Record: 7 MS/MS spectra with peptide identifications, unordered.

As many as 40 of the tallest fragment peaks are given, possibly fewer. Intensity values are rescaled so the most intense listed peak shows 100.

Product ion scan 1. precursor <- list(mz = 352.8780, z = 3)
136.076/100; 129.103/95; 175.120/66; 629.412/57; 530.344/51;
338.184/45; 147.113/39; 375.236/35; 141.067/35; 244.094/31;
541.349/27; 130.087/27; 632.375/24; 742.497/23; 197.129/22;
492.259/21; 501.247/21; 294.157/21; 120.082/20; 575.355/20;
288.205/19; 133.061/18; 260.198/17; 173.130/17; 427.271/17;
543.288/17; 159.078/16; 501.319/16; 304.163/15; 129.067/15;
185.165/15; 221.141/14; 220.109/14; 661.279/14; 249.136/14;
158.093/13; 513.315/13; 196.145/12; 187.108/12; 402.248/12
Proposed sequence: ADQIVNLRK
Reliability: confident, 99%
Competing matches: nothing close
Modifications: none; Calculated mass: 1055.6087 Da
Ions assigned:
m/z 147.113: y1
m/z 530.344: y4
m/z 629.412: y5
m/z 742.497: y6
m/z 129.103: y1-H2O
m/z 130.087: y1-NH3
m/z 513.315: y4-NH3
m/z 427.271: y7-NH3++
m/z 159.078: a2

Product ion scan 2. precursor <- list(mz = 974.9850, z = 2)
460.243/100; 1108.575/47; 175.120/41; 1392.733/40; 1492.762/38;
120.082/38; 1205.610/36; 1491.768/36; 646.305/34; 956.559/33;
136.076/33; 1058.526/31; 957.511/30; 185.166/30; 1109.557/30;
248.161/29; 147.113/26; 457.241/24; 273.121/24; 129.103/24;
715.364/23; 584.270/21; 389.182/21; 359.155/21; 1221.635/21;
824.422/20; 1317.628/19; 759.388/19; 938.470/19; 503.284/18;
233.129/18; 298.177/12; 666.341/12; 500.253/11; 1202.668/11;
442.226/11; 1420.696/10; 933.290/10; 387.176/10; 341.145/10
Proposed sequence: VSAEAASQFGELIADPDTK
Reliability: fairly confident, 90%
Competing matches: nothing close
Modifications: none; Calculated mass: 1947.9426 Da
Ions assigned:
m/z 147.113: y1
m/z 248.161: y2
m/z 460.243: y4
m/z 646.305: y6
m/z 759.388: y7
m/z 1205.610: y11
m/z 1420.696: y13
m/z 129.103: y1-H2O
m/z 442.226: y4-H2O
m/z 359.155: int. SAEA
m/z 120.082: imm(F)

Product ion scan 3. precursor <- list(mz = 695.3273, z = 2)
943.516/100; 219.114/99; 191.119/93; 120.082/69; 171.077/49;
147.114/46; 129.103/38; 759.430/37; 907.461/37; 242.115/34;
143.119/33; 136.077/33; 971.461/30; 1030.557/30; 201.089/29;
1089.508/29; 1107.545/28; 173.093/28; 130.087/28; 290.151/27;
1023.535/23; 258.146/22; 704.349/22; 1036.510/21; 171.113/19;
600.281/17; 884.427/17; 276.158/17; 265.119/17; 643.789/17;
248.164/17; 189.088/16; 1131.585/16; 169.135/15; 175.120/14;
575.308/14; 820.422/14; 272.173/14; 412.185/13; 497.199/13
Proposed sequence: AFAESSM[+15.9949]AM[+15.9949]ALTK
Reliability: confident, 99%
Competing matches: nothing close
Modifications: oxidation on M7 and oxidation on M9; Calculated mass: 1388.6316 Da
Ions assigned:
m/z 147.114: y1
m/z 248.164: y2
m/z 884.427: y8
m/z 971.461: y9
m/z 219.114: b2
m/z 290.151: b3
m/z 129.103: y1-H2O
m/z 130.087: y1-NH3
m/z 907.461: y9-CH4SO
m/z 1036.510: y10-CH4SO
m/z 1107.545: y11-CH4SO
m/z 191.119: a2
m/z 120.082: imm(F)

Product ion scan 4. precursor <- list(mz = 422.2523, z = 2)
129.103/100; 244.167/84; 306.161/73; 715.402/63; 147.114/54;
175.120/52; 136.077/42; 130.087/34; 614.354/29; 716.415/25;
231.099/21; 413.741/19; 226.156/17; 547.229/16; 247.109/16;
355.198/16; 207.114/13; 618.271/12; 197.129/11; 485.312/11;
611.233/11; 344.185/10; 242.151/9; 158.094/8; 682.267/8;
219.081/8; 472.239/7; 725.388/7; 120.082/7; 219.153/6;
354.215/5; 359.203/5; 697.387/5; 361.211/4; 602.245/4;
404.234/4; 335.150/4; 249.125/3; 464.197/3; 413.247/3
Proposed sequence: KTELQPK
Reliability: confident, 99%
Competing matches: nothing close
Modifications: none; Calculated mass: 842.4862 Da
Ions assigned:
m/z 147.114: y1
m/z 244.167: y2
m/z 485.312: y4
m/z 614.354: y5
m/z 715.402: y6
m/z 697.387: b6
m/z 129.103: y1-H2O
m/z 130.087: y1-NH3
m/z 226.156: y2-H2O
m/z 354.215: y3-H2O
m/z 355.198: y3-NH3
m/z 413.247: prec-H2O++
m/z 413.741: prec-NH3++
m/z 344.185: int. TEL
m/z 472.239: int. TELQ

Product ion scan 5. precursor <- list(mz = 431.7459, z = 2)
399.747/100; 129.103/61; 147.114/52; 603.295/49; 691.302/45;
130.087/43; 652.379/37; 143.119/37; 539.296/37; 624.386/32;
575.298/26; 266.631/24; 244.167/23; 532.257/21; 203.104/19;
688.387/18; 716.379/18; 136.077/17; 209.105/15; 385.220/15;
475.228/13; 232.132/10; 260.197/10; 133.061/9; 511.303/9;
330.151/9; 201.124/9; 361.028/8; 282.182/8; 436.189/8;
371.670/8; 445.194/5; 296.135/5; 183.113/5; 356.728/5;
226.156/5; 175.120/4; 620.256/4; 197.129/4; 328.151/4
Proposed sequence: RVEM[+15.9949]ALK
Reliability: fairly confident, 95%
Competing matches: nothing close
Modifications: oxidation on M4; Calculated mass: 861.4742 Da
Ions assigned:
m/z 147.114: y1
m/z 260.197: y2
m/z 385.220: b3
m/z 532.257: b4
m/z 266.631: b4++
m/z 603.295: b5
m/z 716.379: b6
m/z 129.103: y1-H2O
m/z 130.087: y1-NH3
m/z 539.296: b5-CH4SO
m/z 652.379: b6-CH4SO
m/z 575.298: a5
m/z 688.387: a6
m/z 399.747: prec-CH4SO++

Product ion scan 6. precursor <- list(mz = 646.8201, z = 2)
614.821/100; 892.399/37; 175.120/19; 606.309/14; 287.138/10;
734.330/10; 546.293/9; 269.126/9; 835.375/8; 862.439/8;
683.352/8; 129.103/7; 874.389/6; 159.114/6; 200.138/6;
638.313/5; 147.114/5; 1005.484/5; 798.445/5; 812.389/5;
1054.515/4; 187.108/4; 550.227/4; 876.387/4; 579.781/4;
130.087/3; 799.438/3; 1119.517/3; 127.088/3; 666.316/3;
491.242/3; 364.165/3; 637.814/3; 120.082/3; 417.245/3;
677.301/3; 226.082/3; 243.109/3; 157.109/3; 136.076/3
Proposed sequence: RQSM[+15.9949]LDEIER
Reliability: fairly confident, 90%
Competing matches: nothing close
Modifications: oxidation on M4; Calculated mass: 1291.6190 Da
Ions assigned:
m/z 175.120: y1
m/z 417.245: y3
m/z 546.293: y4
m/z 876.387: b7
m/z 157.109: y1-H2O
m/z 287.138: y2-NH3
m/z 1119.517: y9-NH3
m/z 683.352: b6-CH4SO
m/z 812.389: b7-CH4SO
m/z 1054.515: b9-CH4SO
m/z 614.821: prec-CH4SO++
m/z 637.814: prec-H2O++
m/z 638.313: prec-NH3++

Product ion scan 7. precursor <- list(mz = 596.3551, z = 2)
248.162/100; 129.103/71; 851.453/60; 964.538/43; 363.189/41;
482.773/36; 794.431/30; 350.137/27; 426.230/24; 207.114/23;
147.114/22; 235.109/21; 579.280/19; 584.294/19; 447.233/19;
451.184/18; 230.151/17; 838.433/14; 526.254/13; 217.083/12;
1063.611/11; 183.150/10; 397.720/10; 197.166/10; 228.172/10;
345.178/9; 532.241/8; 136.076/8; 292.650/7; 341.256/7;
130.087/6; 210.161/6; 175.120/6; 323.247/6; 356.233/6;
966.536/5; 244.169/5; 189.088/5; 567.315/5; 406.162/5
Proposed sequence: KVIGPIHGASGR
Reliability: confident, 99%
Competing matches: nothing close
Modifications: none; Calculated mass: 1190.6884 Da
Ions assigned:
m/z 175.120: y1
m/z 447.233: y5
m/z 584.294: y6
m/z 292.650: y6++
m/z 794.431: y8
m/z 397.720: y8++
m/z 851.453: y9
m/z 426.230: y9++
m/z 964.538: y10
m/z 482.773: y10++
m/z 1063.611: y11
m/z 228.172: b2
m/z 341.256: b3
m/z 210.161: b2-H2O
m/z 323.247: b3-H2O

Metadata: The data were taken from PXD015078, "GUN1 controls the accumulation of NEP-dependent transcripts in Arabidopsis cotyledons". Taxon: Arabidopsis thaliana. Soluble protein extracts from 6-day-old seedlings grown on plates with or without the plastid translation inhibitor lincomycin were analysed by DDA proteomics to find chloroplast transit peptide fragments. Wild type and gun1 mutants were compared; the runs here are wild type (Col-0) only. Proteolysis: trypsin. These spectra were measured on Q Exactive.